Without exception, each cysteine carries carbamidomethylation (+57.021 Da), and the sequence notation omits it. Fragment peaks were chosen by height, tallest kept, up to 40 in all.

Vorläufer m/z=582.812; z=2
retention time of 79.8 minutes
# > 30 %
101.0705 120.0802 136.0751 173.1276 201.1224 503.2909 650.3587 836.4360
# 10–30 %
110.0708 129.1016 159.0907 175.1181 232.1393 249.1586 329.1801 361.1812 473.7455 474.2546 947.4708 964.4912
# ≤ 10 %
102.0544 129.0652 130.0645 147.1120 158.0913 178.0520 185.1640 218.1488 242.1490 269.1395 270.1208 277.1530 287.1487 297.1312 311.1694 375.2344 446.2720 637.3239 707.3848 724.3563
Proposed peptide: SLQWFGATVR
Confidence in the match: 99%
Monoisotopic mass: 1163.6087 Da | Share of listed intensity explained: 73% | Backbone bonds with an ion: 7 of 9 | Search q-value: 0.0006 | Source protein: Integrin alpha-5 (Itga5, P11688) | Species: Mus musculus | Neutral mass: 1163.609 Da | Residues whose order the peaks leave open: S1-L2, T8-V9
Annotated peaks: 173.1276 is a2; 836.4360 is y7; 650.3587 is y6; 101.0705 is immonium Q; 503.2909 is y5; 120.0802 is immonium F; 201.1224 is b2; 175.1181 is y1; 964.4912 is y8; 473.7455 is y8-H2O^2+; 159.0907 is immonium W; 329.1801 is b3; 947.4708 is y8-NH3; 158.0913 is y1-NH3; 446.2720 is y4; 375.2344 is y3; 242.1490 is int(LQ); 311.1694 is b3-H2O; 129.0652 is int(GA)

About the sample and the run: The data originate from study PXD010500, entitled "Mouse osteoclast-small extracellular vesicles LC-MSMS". The sample was obtained from Mus musculus. Serial centrifugation of culture supernatant, 100,000 g pellet; NP-40 lysis, DTT/iodoacetamide, two-step trypsin digestion; C18 nanoLC 220 min gradient, Q Exactive data-dependent top15 HCD. Sample details: strain: RAW264.7; material: small extracellular vesicles from maturing osteoclasts; treatment: RANKL 100 ng/mL and M-CSF 10 ng/mL; medium: alpha-MEM with 10% FBS; extract: 100,000 g pellet, tryptic digest. Proteins were digested with trypsin. Measured on Q Exactive.